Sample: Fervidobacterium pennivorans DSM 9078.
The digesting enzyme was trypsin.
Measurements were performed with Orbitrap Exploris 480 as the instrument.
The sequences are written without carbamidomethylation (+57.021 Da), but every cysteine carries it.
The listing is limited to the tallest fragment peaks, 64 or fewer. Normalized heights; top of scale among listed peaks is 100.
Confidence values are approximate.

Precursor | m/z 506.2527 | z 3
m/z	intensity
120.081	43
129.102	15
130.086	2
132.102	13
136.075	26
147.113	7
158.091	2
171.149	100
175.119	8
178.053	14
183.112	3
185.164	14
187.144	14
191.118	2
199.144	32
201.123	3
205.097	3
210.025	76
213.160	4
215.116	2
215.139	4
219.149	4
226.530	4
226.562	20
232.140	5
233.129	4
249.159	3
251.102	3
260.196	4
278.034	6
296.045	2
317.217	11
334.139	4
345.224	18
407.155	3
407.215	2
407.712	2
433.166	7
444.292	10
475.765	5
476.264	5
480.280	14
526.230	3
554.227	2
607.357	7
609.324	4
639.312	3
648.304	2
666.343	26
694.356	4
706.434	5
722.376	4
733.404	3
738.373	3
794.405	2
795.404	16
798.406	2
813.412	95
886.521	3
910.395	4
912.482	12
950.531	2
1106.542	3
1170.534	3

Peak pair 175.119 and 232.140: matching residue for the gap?
Delta = 57.021; match: glycine (G) (residue mass 57.021).

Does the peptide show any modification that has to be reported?
No, there is none to report.

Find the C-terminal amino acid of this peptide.
Arginine, i.e. R.

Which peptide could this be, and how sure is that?
FAKEDGFDYVIGR
Match confidence: very high
Other contenders: nothing close

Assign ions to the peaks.
120.081: F immonium
136.075: Y immonium
345.224: y3
444.292: y4
175.119: y1
607.357: y5
232.140: y2
722.376: y6
910.395: b8
1170.534: y10
215.116: y2-NH3
158.091: y1-NH3
648.304: b6
191.118: a2

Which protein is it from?
NAD(FAD)-dependent dehydrogenase (Ferpe_0559, H9UB01), residues 343 to 355.

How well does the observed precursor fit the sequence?
We calculate m/z 506.2525, so the error is +0.3 ppm.

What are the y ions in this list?
y1, y2, y3, y4, y5, y6 and y10.